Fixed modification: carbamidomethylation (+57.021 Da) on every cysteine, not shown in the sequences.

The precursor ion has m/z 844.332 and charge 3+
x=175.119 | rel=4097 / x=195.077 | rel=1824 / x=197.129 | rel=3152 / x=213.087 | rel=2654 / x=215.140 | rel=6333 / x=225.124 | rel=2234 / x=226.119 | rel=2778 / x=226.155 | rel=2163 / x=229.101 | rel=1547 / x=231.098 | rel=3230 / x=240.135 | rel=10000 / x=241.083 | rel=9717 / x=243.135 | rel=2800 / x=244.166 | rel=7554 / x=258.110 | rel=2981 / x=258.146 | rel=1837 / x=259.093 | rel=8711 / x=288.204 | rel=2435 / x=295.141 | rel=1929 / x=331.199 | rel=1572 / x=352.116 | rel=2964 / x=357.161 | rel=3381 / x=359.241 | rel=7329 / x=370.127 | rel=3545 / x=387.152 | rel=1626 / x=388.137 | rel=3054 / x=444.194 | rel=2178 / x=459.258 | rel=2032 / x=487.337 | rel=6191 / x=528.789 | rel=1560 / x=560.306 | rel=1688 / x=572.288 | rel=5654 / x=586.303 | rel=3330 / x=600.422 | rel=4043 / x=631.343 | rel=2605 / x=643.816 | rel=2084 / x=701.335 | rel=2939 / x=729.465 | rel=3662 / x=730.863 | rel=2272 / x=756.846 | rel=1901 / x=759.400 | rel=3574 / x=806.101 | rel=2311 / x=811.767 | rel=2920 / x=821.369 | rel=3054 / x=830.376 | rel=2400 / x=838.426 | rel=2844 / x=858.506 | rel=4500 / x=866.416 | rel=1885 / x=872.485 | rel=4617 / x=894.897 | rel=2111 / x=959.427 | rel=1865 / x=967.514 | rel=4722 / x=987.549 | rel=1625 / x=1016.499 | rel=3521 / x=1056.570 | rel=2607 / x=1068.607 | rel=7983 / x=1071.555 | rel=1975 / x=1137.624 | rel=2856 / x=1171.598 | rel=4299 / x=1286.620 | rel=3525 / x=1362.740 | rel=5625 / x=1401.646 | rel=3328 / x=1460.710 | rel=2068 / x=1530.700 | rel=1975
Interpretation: GAEEEEEEEDDDS[+79.9663]EEEIKAIR
Match confidence: 0.99
Modified residues: phosphorylation on S13
Chemical formula: C97H152N25O52P
Theoretical neutral mass: 2529.9756 Da
Intensity explained: 34%
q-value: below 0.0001
Precursor neutral mass: 2529.974 Da
Stretches of unproven order: G1-E3, E5-S13
Labelled peaks:
x=175.119 | rel=4097 | ion=y1 / x=195.077 | rel=1824 | ion=? / x=197.129 | rel=3152 | ion=? / x=213.087 | rel=2654 | ion=? / x=215.140 | rel=6333 | ion=? / x=225.124 | rel=2234 | ion=? / x=226.119 | rel=2778 | ion=? / x=226.155 | rel=2163 | ion=? / x=229.101 | rel=1547 | ion=? / x=231.098 | rel=3230 | ion=? / x=240.135 | rel=10000 | ion=? / x=241.083 | rel=9717 | ion=? / x=243.135 | rel=2800 | ion=? / x=244.166 | rel=7554 | ion=? / x=258.110 | rel=2981 | ion=b3 / x=258.146 | rel=1837 | ion=? / x=259.093 | rel=8711 | ion=? / x=288.204 | rel=2435 | ion=y2 / x=295.141 | rel=1929 | ion=? / x=331.199 | rel=1572 | ion=? / x=352.116 | rel=2964 | ion=? / x=357.161 | rel=3381 | ion=? / x=359.241 | rel=7329 | ion=y3 / x=370.127 | rel=3545 | ion=int(EEE-H2O) / x=387.152 | rel=1626 | ion=b4 / x=388.137 | rel=3054 | ion=int(EEE) / x=444.194 | rel=2178 | ion=? / x=459.258 | rel=2032 | ion=? / x=487.337 | rel=6191 | ion=y4 / x=528.789 | rel=1560 | ion=y9-H3PO4++ / x=560.306 | rel=1688 | ion=? / x=572.288 | rel=5654 | ion=? / x=586.303 | rel=3330 | ion=y10-H3PO4++ / x=600.422 | rel=4043 | ion=y5 / x=631.343 | rel=2605 | ion=? / x=643.816 | rel=2084 | ion=y11-H3PO4++ / x=701.335 | rel=2939 | ion=y12-H3PO4++ / x=729.465 | rel=3662 | ion=y6 / x=730.863 | rel=2272 | ion=? / x=756.846 | rel=1901 | ion=? / x=759.400 | rel=3574 | ion=? / x=806.101 | rel=2311 | ion=? / x=811.767 | rel=2920 | ion=? / x=821.369 | rel=3054 | ion=? / x=830.376 | rel=2400 | ion=y14-H3PO4++ / x=838.426 | rel=2844 | ion=? / x=858.506 | rel=4500 | ion=y7 / x=866.416 | rel=1885 | ion=? / x=872.485 | rel=4617 | ion=? / x=894.897 | rel=2111 | ion=y15-H3PO4++ / x=959.427 | rel=1865 | ion=? / x=967.514 | rel=4722 | ion=? / x=987.549 | rel=1625 | ion=y8 / x=1016.499 | rel=3521 | ion=? / x=1056.570 | rel=2607 | ion=y9-H3PO4 / x=1068.607 | rel=7983 | ion=? / x=1071.555 | rel=1975 | ion=? / x=1137.624 | rel=2856 | ion=? / x=1171.598 | rel=4299 | ion=y10-H3PO4 / x=1286.620 | rel=3525 | ion=y11-H3PO4 / x=1362.740 | rel=5625 | ion=? / x=1401.646 | rel=3328 | ion=y12-H3PO4 / x=1460.710 | rel=2068 | ion=? / x=1530.700 | rel=1975 | ion=y13-H3PO4

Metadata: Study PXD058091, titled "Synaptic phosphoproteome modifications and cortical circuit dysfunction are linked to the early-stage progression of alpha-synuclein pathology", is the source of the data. The sample was obtained from Mus musculus. Recorded for this sample: strain: C57; material: sensorimotor cortex homogenate; treatment: alpha-synuclein preformed fibrils; time: 3 months post-injection; extract: phosphopeptide enrichment (PolyMAC). Cleavage enzyme: trypsin. Instrument and fragmentation method: Orbitrap Fusion Lumos, HCD.